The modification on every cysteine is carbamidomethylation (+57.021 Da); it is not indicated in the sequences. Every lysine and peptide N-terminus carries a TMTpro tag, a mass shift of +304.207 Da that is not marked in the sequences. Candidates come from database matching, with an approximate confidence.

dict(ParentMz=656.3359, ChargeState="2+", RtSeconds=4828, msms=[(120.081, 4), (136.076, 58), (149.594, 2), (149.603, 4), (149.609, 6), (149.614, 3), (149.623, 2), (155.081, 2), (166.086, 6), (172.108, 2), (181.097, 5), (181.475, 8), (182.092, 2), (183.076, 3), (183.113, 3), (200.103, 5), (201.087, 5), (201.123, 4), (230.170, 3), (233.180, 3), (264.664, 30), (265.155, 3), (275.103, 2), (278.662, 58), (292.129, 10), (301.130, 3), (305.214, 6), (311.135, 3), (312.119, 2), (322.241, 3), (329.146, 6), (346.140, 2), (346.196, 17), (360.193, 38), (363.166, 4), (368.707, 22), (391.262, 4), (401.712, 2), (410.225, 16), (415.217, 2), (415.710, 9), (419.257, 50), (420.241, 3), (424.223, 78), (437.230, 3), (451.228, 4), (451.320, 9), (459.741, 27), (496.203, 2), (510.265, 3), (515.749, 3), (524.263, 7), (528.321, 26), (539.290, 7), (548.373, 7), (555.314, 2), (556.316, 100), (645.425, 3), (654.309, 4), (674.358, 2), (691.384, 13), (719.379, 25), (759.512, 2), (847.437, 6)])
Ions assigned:
m/z 166.086: y1
m/z 265.155: y2
m/z 419.257: b1
m/z 556.316: b2
m/z 719.379: b3
m/z 847.437: b4
m/z 424.223: b4++
m/z 459.741: b5++
m/z 524.263: b6++
m/z 539.290: b2-NH3
m/z 415.217: b4-H2O++
m/z 415.710: b4-NH3++
m/z 451.228: b5-NH3++
m/z 515.749: b6-NH3++
m/z 391.262: a1
m/z 528.321: a2
m/z 691.384: a3
m/z 172.108: int. QA-CO
m/z 183.076: int. AE-H2O
m/z 200.103: int. QA
m/z 201.087: int. AE
m/z 292.129: int. YQ
m/z 301.130: int. HY
m/z 311.135: int. QAE-H2O
m/z 329.146: int. QAE
m/z 363.166: int. YQA
m/z 120.081: Imm-F
m/z 136.076: Imm-Y
m/z 305.214: whole tag
Sequences that fit:
- NHYQAEVF: almost certain, 99%
Chemical formula: C54[13C]7H87N13[15N]2O17 | Monoisotopic mass: 1310.6580 Da | Mass error: -0.6 ppm | Intensity explained: 63% | Neutral mass: 1310.657 Da | Peptide ends: one end was not made by the enzyme

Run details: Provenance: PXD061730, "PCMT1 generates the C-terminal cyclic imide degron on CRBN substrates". The study's record names Homo sapiens and Mus musculus. Urea lysis, reduction and alkylation, methanol-chloroform precipitation, Lys-C/trypsin digestion, TMTpro 16-plex labelling, high-pH reverse-phase fractionation into 20 pooled fractions, LC-MS/MS on an Orbitrap Eclipse. Sample conditions: run type: fraction series; material: hippocampus; tmt channels: wild type and Crbn knockout mice (4 each); fraction: 14. The digestion used trypsin. Spectra were acquired by HCD fragmentation; the instrument was Orbitrap Eclipse.